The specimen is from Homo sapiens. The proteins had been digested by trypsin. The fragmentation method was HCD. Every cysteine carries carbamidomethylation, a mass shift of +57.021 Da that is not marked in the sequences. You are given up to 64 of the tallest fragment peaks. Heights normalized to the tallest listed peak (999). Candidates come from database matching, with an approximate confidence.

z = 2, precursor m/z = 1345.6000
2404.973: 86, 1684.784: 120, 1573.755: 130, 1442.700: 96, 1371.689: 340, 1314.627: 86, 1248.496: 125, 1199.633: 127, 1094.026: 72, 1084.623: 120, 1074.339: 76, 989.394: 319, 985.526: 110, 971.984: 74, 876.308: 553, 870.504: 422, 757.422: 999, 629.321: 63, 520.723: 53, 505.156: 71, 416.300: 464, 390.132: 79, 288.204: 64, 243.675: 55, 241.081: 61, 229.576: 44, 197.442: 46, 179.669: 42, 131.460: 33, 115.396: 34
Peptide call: [+42.0106]-SEMDENQIQMAGDDVDLPEDLRK (almost certain, 99%)
Modifications: acetylation on the N-terminus | Chemical formula: C109H176N30O45S2 | Theoretical neutral mass: 2689.1847 Da | Matched intensity: 82% | Cleavages seen: 13 of 22 | Protein: Complexin-4 (CPLX4, Q7Z7G2) | Protein's organism: Homo sapiens | Order not fixed by the main ion series: S1-M3, E5-N6, G12-D13, D14-V15, P18-D20, L21-K23
Interpreted peaks: 416.300 -> y_3 +LRK, 757.422 -> y_6 +PED, 870.504 -> y_7 +L, 985.526 -> y_8 +D, 1199.633 -> y_10 +DV, 1371.689 -> y_12 +GD, 1442.700 -> y_13 +A, 1573.755 -> y_14 +M, 971.984 -> y_17++ +QIQ, 390.132 -> b_3 +[+42.0106]-SEM, 505.156 -> b_4 +D, 876.308 -> b_7 +ENQ, 989.394 -> b_8 +I, 1248.496 -> b_10 +QM, 1684.784 -> y_15-NH3, 241.081 -> b_2-H2O